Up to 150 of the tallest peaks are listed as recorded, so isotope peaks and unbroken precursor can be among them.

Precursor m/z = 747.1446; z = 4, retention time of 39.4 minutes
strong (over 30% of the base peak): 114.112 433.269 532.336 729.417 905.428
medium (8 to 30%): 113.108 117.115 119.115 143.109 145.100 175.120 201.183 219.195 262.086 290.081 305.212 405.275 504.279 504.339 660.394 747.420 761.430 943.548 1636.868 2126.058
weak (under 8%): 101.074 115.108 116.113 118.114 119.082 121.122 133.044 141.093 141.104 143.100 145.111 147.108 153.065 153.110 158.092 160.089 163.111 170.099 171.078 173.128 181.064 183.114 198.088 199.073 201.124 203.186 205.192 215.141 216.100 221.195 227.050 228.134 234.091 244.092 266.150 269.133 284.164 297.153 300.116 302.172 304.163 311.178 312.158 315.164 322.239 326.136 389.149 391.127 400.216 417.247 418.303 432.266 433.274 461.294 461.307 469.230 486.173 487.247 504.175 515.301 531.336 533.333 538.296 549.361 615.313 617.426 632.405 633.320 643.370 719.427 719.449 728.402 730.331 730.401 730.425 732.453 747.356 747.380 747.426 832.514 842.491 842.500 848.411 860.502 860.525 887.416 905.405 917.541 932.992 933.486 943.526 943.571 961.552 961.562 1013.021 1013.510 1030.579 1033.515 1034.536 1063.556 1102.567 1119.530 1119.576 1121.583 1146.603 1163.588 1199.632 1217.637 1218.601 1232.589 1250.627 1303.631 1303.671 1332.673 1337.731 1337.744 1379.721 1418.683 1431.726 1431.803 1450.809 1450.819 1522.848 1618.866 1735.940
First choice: [iTRAQ8plex]-QVQSLTC[Carbamidomethyl]EVDALK[iTRAQ8plex]GTNESLER (0.99)
Mass error: -6.9 ppm
Bond coverage: 18 of 20
Source protein: Vimentin (Vim, P20152)
Protein positions: 322-342
Protein's organism: Mus musculus
Measured neutral mass: 2984.549 Da
Residues whose order the peaks leave open: S4-L5, T15-N16
Explained peaks: 175.120 is y1, 304.163 is y2, 417.247 is y3, 504.279 is y4, 633.320 is y5, 848.411 is y7, 905.428 is y8, 1337.731 is y9, 1450.819 is y10, 761.430 is y11++, 1636.868 is y12, 1735.940 is y13, 932.992 is y14++, 1013.021 is y15++, 2126.058 is y16, 1063.556 is y16++, 1163.588 is y18++, 433.269 is b1, 532.336 is b2, 660.394 is b3, 860.525 is b5, 961.562 is b6, 1121.583 is b7, 1250.627 is b8, 158.092 is y1-NH3, 400.216 is y3-NH3, 487.247 is y4-NH3, 615.313 is y5-H2O, 730.331 is y6-NH3, 887.416 is y8-H2O, 1618.866 is y12-H2O, 1218.601 is y19-H2O++, 643.370 is b3-NH3, 729.417 is b4-H2O, 730.401 is b4-NH3, 842.500 is b5-H2O, 943.548 is b6-H2O, 1332.673 is b9-NH3, 405.275 is a1, 504.339 is a2, 632.405 is a3, 832.514 is a5, 173.128 is internal SL-CO, 183.114 is internal SL-H2O, 201.124 is internal SL, 215.141 is internal LT, 228.134 is internal VQ, 234.091 is internal TC[Carbamidomethyl]-CO, 244.092 is internal NE, 262.086 is internal TC[Carbamidomethyl], 290.081 is internal C[Carbamidomethyl]E, 297.153 is internal VQS-H2O, 302.172 is internal SLT, 315.164 is internal VQS, 389.149 is internal C[Carbamidomethyl]EV, 391.127 is internal TC[Carbamidomethyl]E, 504.175 is internal C[Carbamidomethyl]EVD, 617.426 is internal ALK[iTRAQ8plex], 732.453 is internal DALK[iTRAQ8plex], 133.044 is Imm-C(cam), 305.212 is cleaved tag, 113.108 is tag reporter, 114.112 is tag reporter, 115.108 is tag reporter, 116.113 is tag reporter, 117.115 is tag reporter, 118.114 is tag reporter, 119.115 is tag reporter, 121.122 is tag reporter, 730.425 is b4-H2O M+1, 933.486 is y14++ M+1

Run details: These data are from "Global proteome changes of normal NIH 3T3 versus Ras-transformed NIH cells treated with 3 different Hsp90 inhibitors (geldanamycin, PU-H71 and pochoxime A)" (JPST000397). The sample was prepared from Mus musculus. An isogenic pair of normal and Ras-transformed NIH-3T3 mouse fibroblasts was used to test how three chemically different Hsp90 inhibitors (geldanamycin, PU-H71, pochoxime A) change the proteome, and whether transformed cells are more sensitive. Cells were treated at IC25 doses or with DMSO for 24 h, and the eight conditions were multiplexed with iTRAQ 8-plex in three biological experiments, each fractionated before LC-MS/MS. Sample conditions: material: cultured fibroblast cells; time: 24 h treatment; medium: DMEM with 10% fetal bovine serum; mixed in run: normal NIH-3T3 and Ras-transformed NIH-3T3 cells treated with vehicle (DMSO), geldanamycin, PU-H71 or pochoxime A. Protease used: trypsin. Instrument: TripleTOF 5600.